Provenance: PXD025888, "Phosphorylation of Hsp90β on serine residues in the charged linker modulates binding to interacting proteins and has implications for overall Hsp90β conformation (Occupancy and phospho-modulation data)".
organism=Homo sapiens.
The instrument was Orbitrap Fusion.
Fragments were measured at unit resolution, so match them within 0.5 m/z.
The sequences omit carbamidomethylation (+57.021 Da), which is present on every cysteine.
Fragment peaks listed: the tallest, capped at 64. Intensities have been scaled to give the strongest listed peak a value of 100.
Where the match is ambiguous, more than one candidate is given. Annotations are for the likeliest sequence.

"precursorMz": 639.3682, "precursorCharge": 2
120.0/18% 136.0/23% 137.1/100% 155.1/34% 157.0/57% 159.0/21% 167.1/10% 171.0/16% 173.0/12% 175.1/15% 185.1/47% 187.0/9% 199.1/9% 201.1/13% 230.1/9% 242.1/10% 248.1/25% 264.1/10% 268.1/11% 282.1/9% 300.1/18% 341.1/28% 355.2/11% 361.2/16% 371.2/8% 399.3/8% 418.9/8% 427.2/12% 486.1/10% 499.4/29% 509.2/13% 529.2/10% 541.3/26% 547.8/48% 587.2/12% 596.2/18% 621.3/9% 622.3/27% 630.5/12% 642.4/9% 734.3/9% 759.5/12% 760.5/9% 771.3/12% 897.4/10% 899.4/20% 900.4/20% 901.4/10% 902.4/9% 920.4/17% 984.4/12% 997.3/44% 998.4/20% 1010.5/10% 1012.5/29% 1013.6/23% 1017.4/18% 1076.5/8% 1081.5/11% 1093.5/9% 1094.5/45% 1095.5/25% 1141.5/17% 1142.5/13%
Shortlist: not identified